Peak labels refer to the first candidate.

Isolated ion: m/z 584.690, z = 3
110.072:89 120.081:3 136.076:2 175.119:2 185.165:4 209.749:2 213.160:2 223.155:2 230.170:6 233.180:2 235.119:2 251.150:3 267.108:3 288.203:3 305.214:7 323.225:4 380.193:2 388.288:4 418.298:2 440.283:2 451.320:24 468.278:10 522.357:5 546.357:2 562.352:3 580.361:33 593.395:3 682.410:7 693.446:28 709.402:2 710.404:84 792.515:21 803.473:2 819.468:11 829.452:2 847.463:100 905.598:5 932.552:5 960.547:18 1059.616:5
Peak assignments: y1 at 451.320; y2 at 580.361; y3 at 693.446; y4 at 792.515; y5 at 905.598; b1 at 468.278; b3 at 710.404; b4 at 847.463; b5 at 960.547; b6 at 1059.616; y2-H2O at 562.352; b4-H2O at 829.452; a1 at 440.283; a3 at 682.410; a4 at 819.468; a5 at 932.552; internal-LV-CO at 185.165; internal-LV at 213.160; internal-HL-CO at 223.155; internal-HL at 251.150; internal-EH at 267.108; internal-LEH at 380.193; imm. H at 110.072; imm. Y at 136.076; cleaved tag at 305.214
Interpretation: (tmtpro)-YLEHLVLEK(tmtpro) (near certain, 99%)
Modified residues: a TMTpro tag on the N-terminus and a TMTpro tag on K9 | Elemental formula: C70[13C]14H136N14[15N]4O21 | Matched intensity: 92% | Cleavages seen: 7 of 8 | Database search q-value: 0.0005 | Taxon: Python bivittatus | Measured neutral mass: 1751.048 Da | Stretches of unproven order: L2-E3

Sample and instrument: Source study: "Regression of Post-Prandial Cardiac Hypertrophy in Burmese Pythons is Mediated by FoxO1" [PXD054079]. The sample was sourced from Python bivittatus. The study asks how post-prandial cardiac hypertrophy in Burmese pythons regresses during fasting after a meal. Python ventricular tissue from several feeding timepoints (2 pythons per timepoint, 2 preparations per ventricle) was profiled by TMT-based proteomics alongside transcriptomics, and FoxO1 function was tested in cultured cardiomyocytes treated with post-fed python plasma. Peptides were produced with trypsin as the protease. Note that the instrument was Q Exactive HF-X. Fragment m/z values are singly charged equivalents where a charge could be assigned, and as recorded otherwise.